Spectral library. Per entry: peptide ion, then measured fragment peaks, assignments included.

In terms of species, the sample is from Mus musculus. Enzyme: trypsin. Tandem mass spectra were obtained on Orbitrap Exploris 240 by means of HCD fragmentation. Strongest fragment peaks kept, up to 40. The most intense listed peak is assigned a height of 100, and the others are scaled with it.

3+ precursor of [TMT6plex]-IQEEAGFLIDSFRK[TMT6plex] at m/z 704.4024
110.071 16
120.081 46 Imm-F
230.170 100 intact tag
315.259 24 a1
343.254 26 b1
376.275 30 y1
383.742 79 y4++
471.312 13 b2
473.328 8
515.349 9 y2-NH3
600.355 15 b3
609.350 10
634.339 10
691.903 14 y10++
698.729 9 precursor-NH3+++
729.397 20 b4
749.451 15 y4-NH3
766.477 17 y4
800.433 11 b5
821.446 12
857.456 42 b6
864.477 20 y5-NH3
875.967 7 y13-H2O++
876.465 16 y13-NH3++
877.468 25
881.502 10 y5
884.974 22 y13++
885.475 30 y13++ M+1
969.027 10
976.529 11 a7
977.035 22
977.534 65
994.588 10 y6
1004.523 31 b7
1107.673 8 y7
1117.609 13 b8
1311.760 11 y9
1345.719 18 b10
1382.797 9 y10
1796.939 9
Estimated probability: 0.99

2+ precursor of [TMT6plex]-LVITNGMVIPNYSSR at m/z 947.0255
110.071 64
120.080 75
136.075 21 Imm-Y
175.119 35 y1
191.117 63
212.102 15 internal PN
219.112 33
230.169 100 intact tag
315.259 35 a1
343.254 90 b1
370.154 11
376.275 19
414.327 13 a2
442.322 88 b2
463.307 14
512.246 14 y4
555.406 38 b3
576.391 12
656.453 16 b4
659.314 47
706.313 21 y6-NH3
723.340 51 y6
827.518 23 b6
836.424 15 y7
938.515 16 precursor-NH3++
958.557 35 b7
1038.451 31
1057.626 35 b8
1123.553 22 y10
1170.709 20 b9
1210.500 25
1237.596 25 y11
1338.645 48 y12
1451.730 43 y13
1550.800 39 y14
1592.720 40
1663.881 11
1734.922 18
1735.922 32
1738.926 22
Estimated probability: 0.99

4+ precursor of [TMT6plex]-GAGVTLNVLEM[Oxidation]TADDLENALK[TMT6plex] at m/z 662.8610
110.071 21
120.080 14
136.075 23
141.304 13
145.096 12
190.951 12
199.801 12
222.880 11
227.596 34
230.169 25 intact tag
243.134 16 internal LE
335.976 12
356.224 12
376.275 100 y1
428.292 15
448.774 15
475.931 13
489.358 70 y2
514.319 26 b4
556.824 13
560.394 19 y3
562.354 18
606.563 16
615.366 52 b5
674.439 41 y4
728.448 21 b6
842.493 53 b7
885.042 12
903.974 13 y14++
939.623 14
941.561 19 b8
1005.480 13
1050.577 14
1174.412 14
1183.686 19 b10
1247.714 13
1450.624 15
1557.194 12
1603.832 16
1886.453 14
Estimated probability: 0.99

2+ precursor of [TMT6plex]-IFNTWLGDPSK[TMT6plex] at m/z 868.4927
120.081 6 Imm-F
175.119 4
176.160 4
230.170 64 intact tag
315.259 15 a1
343.254 21 b1
372.708 4
376.275 16 y1
442.277 4
463.307 4 y2
484.344 7
489.250 9
490.322 11 b2
512.339 14
522.302 5
539.329 14
560.287 12
560.360 100 y3
603.329 4
604.366 15 b3
631.324 57
656.417 18
677.418 7 a4
702.392 26
705.412 17 b4
732.408 11 y5
744.408 26
755.486 9
845.491 8 y6
863.498 7 a5
891.491 11 b5
958.504 29
1004.576 8 b6
1031.573 4 y7
1089.543 4
1133.553 5
1176.625 26 b8
1393.733 4 y10
1578.851 5
1581.861 4
Estimated probability: 0.99